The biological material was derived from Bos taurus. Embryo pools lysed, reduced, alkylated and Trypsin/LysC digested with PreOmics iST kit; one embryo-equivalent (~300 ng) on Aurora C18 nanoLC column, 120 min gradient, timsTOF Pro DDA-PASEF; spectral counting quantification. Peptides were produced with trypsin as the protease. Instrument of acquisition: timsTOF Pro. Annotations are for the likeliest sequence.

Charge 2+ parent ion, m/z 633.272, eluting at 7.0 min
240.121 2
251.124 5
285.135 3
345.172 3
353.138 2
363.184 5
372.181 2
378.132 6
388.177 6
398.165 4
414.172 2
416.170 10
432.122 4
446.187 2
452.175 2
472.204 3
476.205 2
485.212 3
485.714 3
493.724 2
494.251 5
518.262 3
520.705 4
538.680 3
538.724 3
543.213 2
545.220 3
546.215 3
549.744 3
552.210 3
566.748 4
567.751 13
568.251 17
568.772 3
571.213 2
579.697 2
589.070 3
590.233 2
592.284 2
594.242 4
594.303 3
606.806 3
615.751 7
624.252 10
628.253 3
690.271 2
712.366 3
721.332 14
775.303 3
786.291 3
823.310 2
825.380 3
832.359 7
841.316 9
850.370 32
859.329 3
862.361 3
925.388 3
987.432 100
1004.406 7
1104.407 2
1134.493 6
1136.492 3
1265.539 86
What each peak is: a2 = 251.124, y3-H2O = 345.172, y3 = 363.184, a3 = 388.177, b3-H2O = 398.165, int FHE = 414.172, b3 = 416.170, int TQTD = 446.187, b7 2+ = 452.175, y8-H2O 2+ = 485.212, y8-NH3 2+ = 485.714, int FHEE = 543.213, b4 = 545.220, y9 2+ = 567.751, y9 2+ M+1 = 568.251, y5 = 592.284, y6 = 721.332, b6 = 775.303, y7-H2O = 832.359, y7 = 850.370, y8 = 987.432, b8 = 1004.406, y9 = 1134.493, parent = 1265.539
Likeliest peptide: MFHEETQTDK
Estimated probability: 0.99
Modified residues: none | Formula: C53H80N14O20S | Monoisotopic mass: 1264.5394 Da | Explained intensity: 71% | Neutral mass: 1264.529 Da | Order not fixed by the main ion series: D9-K10